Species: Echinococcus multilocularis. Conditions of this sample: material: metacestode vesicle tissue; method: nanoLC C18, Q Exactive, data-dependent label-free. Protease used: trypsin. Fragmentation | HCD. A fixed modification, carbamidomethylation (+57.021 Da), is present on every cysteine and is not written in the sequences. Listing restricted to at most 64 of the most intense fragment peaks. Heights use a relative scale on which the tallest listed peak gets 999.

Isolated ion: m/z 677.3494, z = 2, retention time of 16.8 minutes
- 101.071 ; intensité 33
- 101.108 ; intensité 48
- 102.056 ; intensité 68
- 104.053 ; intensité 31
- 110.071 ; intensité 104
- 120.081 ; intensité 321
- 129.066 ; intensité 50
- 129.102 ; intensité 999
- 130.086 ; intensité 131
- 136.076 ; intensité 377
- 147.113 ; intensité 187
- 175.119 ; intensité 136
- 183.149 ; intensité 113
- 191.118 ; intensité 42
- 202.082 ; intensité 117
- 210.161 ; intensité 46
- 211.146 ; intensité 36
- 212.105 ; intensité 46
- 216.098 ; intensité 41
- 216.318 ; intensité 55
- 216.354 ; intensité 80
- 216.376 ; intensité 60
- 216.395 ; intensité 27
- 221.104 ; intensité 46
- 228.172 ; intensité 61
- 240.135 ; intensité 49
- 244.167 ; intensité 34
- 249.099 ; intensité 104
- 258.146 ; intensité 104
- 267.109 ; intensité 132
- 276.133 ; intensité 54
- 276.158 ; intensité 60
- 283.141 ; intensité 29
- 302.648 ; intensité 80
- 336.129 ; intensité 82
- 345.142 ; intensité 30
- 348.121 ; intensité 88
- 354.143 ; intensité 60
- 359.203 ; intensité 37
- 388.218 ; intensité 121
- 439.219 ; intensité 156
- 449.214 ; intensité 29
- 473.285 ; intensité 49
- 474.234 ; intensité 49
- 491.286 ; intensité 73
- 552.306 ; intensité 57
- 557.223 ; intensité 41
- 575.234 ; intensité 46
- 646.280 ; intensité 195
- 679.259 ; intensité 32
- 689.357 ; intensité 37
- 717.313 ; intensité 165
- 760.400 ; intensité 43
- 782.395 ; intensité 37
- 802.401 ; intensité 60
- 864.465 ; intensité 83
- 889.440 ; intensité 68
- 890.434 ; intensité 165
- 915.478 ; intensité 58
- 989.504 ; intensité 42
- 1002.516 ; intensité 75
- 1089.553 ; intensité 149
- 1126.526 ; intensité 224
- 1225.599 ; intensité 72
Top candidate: KVSEQTEIYEK (prob. 99%)
Intensity explained: 45%; Bonds covered: 7 of 10; Protein: carnosine N-methyltransferase (EmuJ_001133300, A0A068YJY9); Precursor neutral mass: 1352.684 Da
Assignments:
mz,ion
101.071,imm. Q
101.108,a1
102.056,imm. E
129.102,y1-H2O
130.086,y1-NH3
136.076,imm. Y
147.113,y1
210.161,b2-H2O
211.146,b2-NH3
228.172,b2
258.146,y2-H2O
276.158,y2
345.142,SEQ internal
439.219,y3
552.306,y4
782.395,y6
802.401,b7
915.478,b8
1126.526,y9
1225.599,y10